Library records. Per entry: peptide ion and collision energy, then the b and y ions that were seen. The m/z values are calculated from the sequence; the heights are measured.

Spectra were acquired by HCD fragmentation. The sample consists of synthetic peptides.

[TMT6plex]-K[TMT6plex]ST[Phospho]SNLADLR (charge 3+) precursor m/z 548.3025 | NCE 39
(175.119,17) = y1;
(288.203,100) = y2;
(294.218,5) = b1 2+;
(337.734,3) = b2 2+;
(474.267,1) = y4;
(528.778,2) = b5 2+;
(585.320,1) = b6 2+;
(587.351,1) = y5;
(678.352,4) = b8 2+;
(701.394,2) = y6;
(788.426,3) = y7

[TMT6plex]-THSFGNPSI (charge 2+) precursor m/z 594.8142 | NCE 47
(110.071,38) = imm. H;
(132.102,10) = y1;
(219.134,40) = y2;
(316.187,27) = y3;
(331.218,88) = b1;
(351.692,10) = b4 2+;
(380.203,36) = b5 2+;
(437.224,12) = b6 2+;
(468.277,100) = b2;
(555.309,82) = b3;
(702.377,18) = b4;
(759.399,23) = b5;
(873.442,28) = b6

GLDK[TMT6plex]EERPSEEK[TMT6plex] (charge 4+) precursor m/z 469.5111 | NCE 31
(171.113,9) = b2;
(286.140,4) = b3;
(376.276,12) = y1;
(409.727,2) = y5 2+;
(487.777,5) = y6 2+;
(505.318,5) = y2;
(530.635,21) = y9 3+;
(552.298,19) = y7 2+;
(568.977,100) = y10 3+;
(616.820,30) = y8 2+;
(621.338,1) = b9 2+;
(634.361,1) = y3;
(643.398,1) = b4;
(685.859,5) = b10 2+;
(818.446,3) = y5

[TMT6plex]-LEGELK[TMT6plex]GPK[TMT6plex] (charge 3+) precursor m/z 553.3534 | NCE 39
(343.254,45) = b1;
(376.276,82) = y1;
(444.308,44) = y4 2+;
(472.297,41) = b2;
(473.328,40) = y2;
(500.850,61) = y5 2+;
(530.350,100) = y3;
(564.855,50) = b6 2+;
(593.366,17) = b7 2+;
(593.882,76) = y7 2+;
(641.892,9) = b8 2+;
(658.403,71) = y8 2+;
(771.445,21) = b5

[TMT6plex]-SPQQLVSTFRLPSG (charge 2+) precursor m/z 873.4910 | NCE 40
(163.071,4) = y2;
(260.124,39) = y3;
(317.202,100) = b1;
(373.208,5) = y4;
(529.309,11) = y5;
(542.314,25) = b3;
(670.372,60) = b4;
(676.378,12) = y6;
(687.391,28) = b10 2+;
(777.425,10) = y7;
(783.456,44) = b5;
(864.457,35) = y8;
(882.525,28) = b6;
(963.526,26) = y9;
(969.557,7) = b7;
(1076.610,24) = y10;
(1204.668,13) = y11;
(1332.727,7) = y12;
(1429.780,50) = y13

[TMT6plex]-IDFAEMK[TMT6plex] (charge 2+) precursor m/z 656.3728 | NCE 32
(343.254,39) = b1;
(376.276,29) = y1;
(458.281,100) = b2;
(507.316,34) = y2;
(605.350,19) = b3;
(636.359,22) = y3;
(676.387,18) = b4;
(707.396,19) = y4;
(805.429,28) = b5;
(854.464,42) = y5;
(936.470,9) = b6;
(969.491,32) = y6

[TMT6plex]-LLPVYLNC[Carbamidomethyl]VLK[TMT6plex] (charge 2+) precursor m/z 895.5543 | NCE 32
(343.254,59) = b1;
(376.276,24) = y1;
(456.338,100) = b2;
(489.360,16) = y2;
(553.391,3) = b3;
(588.428,6) = y3;
(652.460,13) = b4;
(667.889,7) = y9 2+;
(724.431,7) = y10 2+;
(748.459,9) = y4;
(815.523,12) = b5;
(862.502,17) = y5;
(928.607,9) = b6;
(975.586,14) = y6;
(1042.650,5) = b7;
(1138.649,17) = y7;
(1202.681,4) = b8;
(1237.718,4) = y8;
(1301.749,6) = b9;
(1334.770,90) = y9;
(1414.833,6) = b10;
(1447.854,18) = y10

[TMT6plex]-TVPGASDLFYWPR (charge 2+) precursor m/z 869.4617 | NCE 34
(175.119,4) = y1;
(272.172,14) = y2;
(331.218,72) = b1;
(430.286,87) = b2;
(458.251,5) = y3;
(584.361,2) = b4;
(621.314,3) = y4;
(654.822,6) = y11 2+;
(655.398,4) = b5;
(768.383,3) = y5;
(857.457,29) = b7;
(881.467,50) = y6;
(970.541,9) = b8;
(1083.526,3) = y8;
(1117.609,8) = b9;
(1154.563,3) = y9;
(1211.584,8) = y10;
(1280.672,11) = b10;
(1308.637,100) = y11;
(1407.706,14) = y12

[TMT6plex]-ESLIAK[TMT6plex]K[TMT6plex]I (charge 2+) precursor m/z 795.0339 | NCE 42
(359.213,66) = b1;
(446.245,80) = b2;
(489.360,44) = y2;
(550.858,8) = b6 2+;
(559.329,100) = b3;
(615.931,18) = y7 2+;
(672.413,75) = b4;
(729.487,14) = b7 2+;
(743.450,48) = b5;
(846.618,33) = y3;
(917.655,73) = y4;
(1030.739,36) = y5;
(1100.708,35) = b6;
(1230.855,28) = y7

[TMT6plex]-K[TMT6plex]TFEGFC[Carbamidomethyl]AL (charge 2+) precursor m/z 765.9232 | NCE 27
(203.139,2) = y2;
(363.170,11) = y3;
(482.797,26) = b4 2+;
(511.308,5) = b5 2+;
(584.842,20) = b6 2+;
(587.428,5) = b1;
(664.857,91) = b7 2+;
(688.476,2) = b2;
(696.302,1) = y6;
(700.376,100) = b8 2+;
(835.544,2) = b3;
(964.587,4) = b4;
(1021.608,2) = b5;
(1168.677,6) = b6

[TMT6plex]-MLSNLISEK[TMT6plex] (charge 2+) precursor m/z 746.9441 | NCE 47
(361.211,100) = b1;
(376.276,39) = y1;
(474.295,38) = b2;
(505.318,11) = y2;
(561.327,31) = b3;
(592.350,30) = y3;
(675.370,55) = b4;
(705.434,10) = y4;
(788.454,19) = b5;
(818.518,3) = y5;
(901.538,4) = b6;
(932.561,1) = y6;
(988.570,1) = b7;
(1019.593,2) = y7

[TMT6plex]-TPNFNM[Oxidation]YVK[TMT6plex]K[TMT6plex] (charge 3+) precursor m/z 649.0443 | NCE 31
(331.218,86) = b1;
(376.276,14) = y1;
(733.534,14) = y2;
(807.958,100) = y9 2+

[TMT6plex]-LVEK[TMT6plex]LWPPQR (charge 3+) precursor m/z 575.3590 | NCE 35
(175.119,50) = y1;
(249.145,1) = y4 2+;
(303.178,1) = y2;
(343.254,18) = b1;
(400.230,8) = y3;
(442.323,8) = b2;
(464.815,25) = b4 2+;
(497.283,50) = y4;
(521.357,69) = b5 2+;
(571.365,10) = b3;
(577.356,20) = y7 2+;
(614.397,100) = b6 2+;
(641.877,9) = y8 2+;
(662.923,5) = b7 2+;
(683.362,9) = y5;
(691.411,18) = y9 2+;
(775.479,15) = b9 2+;
(796.446,4) = y6;
(1041.707,2) = b5;
(1227.786,2) = b6

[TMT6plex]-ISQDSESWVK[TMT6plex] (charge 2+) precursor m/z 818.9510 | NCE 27
(343.254,73) = b1;
(376.276,100) = y1;
(430.286,19) = b2;
(475.344,35) = y2;
(558.345,16) = b3;
(661.423,21) = y3;
(673.372,88) = b4;
(748.456,31) = y4;
(760.404,7) = b5;
(877.498,6) = y5;
(889.446,28) = b6;
(964.530,59) = y6;
(976.478,15) = b7;
(1079.557,11) = y7;
(1162.558,14) = b8;
(1207.616,7) = y8;
(1261.626,19) = b9;
(1294.648,30) = y9